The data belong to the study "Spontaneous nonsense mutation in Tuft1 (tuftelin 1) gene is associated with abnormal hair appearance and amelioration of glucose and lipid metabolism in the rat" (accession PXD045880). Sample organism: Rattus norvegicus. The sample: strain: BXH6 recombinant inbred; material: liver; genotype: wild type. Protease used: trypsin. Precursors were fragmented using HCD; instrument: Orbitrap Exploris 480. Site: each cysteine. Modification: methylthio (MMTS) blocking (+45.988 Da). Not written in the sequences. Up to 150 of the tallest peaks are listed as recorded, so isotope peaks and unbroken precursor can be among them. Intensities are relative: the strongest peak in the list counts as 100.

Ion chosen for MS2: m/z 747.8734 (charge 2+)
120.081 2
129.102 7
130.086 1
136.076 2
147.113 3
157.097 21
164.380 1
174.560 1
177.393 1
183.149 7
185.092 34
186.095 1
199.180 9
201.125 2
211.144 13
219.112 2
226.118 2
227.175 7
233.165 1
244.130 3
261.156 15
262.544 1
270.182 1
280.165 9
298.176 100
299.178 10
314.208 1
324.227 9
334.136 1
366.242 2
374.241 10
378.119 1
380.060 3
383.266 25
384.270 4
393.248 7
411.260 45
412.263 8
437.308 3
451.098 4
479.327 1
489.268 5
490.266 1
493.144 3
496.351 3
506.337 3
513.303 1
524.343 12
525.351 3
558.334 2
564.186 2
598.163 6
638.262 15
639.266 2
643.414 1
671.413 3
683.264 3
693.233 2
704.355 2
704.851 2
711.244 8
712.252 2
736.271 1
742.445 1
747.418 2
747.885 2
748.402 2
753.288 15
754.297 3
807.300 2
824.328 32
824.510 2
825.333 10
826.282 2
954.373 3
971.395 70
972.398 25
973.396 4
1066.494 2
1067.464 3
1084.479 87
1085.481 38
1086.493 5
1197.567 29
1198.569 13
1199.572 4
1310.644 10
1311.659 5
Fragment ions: y1 = 147.113; y2 = 261.156; y3 = 374.241; y4 = 489.268; y5 = 638.262; y6 = 753.288; y7 = 824.328; y8 = 971.395; y9 = 1084.479; y10 = 1197.567; y11 = 1310.644; y12++ = 704.355; b2 = 185.092; b3 = 298.176; b4 = 411.260; b5 = 524.343; b6 = 671.413; b7 = 742.445; y1-H2O = 129.102; y1-NH3 = 130.086; y2-NH3 = 244.130; y6-NH3 = 736.271; y7-NH3 = 807.300; y8-NH3 = 954.373; b3-H2O = 280.165; b4-H2O = 393.248; b5-H2O = 506.337; a2 = 157.097; a3 = 270.182; a4 = 383.266; a5 = 496.351; a6 = 643.414; internal-PL-CO = 183.149; internal-LI-CO = 199.180; internal-PL = 211.144; internal-FA = 219.112; internal-LI = 227.175; internal-PLI = 324.227; internal-DCD = 380.060; internal-PLII = 437.308; internal-ADCD = 451.098; internal-DCDL = 493.144; immonium F = 120.081; b2 iso1 = 186.095; b3 iso1 = 299.178; a4 iso1 = 384.270; b4 iso1 = 412.263; b5 iso1 = 525.351; y5 iso1 = 639.266; y12++ iso1 = 704.851; y6 iso1 = 754.297; y7 iso1 = 825.333; y8 iso1 = 972.398; y8 iso2 = 973.396; y9 iso1 = 1085.481; y9 iso2 = 1086.493; y10 iso1 = 1198.569; y10 iso2 = 1199.572; y11 iso1 = 1311.659
Suggested sequence: SPLIIFADCDLNK (confidence 99%)
PTMs: only the fixed ones
Calculated monoisotopic mass: 1493.7258 Da
Precursor mass error: +4.3 ppm
Explained intensity: 93%
Bond coverage: 12 of 12
Precursor neutral mass: 1493.732 Da